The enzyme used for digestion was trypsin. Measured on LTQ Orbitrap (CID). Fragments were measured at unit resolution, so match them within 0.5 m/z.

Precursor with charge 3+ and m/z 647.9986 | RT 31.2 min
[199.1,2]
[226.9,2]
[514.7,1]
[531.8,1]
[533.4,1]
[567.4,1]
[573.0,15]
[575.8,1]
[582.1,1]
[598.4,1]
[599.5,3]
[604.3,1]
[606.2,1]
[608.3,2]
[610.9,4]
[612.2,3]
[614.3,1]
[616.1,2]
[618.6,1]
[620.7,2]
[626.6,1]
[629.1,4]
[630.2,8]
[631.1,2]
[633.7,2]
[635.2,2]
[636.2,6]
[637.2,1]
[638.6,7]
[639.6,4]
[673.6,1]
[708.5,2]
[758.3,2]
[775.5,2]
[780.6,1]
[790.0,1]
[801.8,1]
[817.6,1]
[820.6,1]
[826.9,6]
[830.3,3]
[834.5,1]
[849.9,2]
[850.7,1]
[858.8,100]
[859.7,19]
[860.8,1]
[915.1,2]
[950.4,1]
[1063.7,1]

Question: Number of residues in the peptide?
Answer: The peptide is 18 residues long.

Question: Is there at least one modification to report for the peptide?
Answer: Reportable modification: yes; oxidation on M7.

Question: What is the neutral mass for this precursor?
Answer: Subtract 1.00728 from the m/z and multiply the result by 3: 1940.974 Da.

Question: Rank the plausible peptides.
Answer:
#1 LIGGSVM[Oxidation]AIHGDKEQSQR | secure, 98%

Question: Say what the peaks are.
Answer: 573.0 y16^3 | 599.5 y10^2 | 630.2 y5-17 | 631.1 y5-17 M+1 | 708.5 y12^2 | 830.3 y15^2 | 858.8 y16^2 | 915.1 y17^2

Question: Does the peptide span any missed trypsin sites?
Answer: 1: after K13.

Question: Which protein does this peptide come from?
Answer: Probable eukaryotic initiation factor 4A (Tb08.29O9.160, Q580H2), residues 342 to 359.

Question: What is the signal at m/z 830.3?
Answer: The peak at m/z 830.3 is y15^2: the last 15 residues (GSVMAIHGDKEQSQR), charge 2+.

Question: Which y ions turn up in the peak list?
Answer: y10, y12, y15, y16 and y17.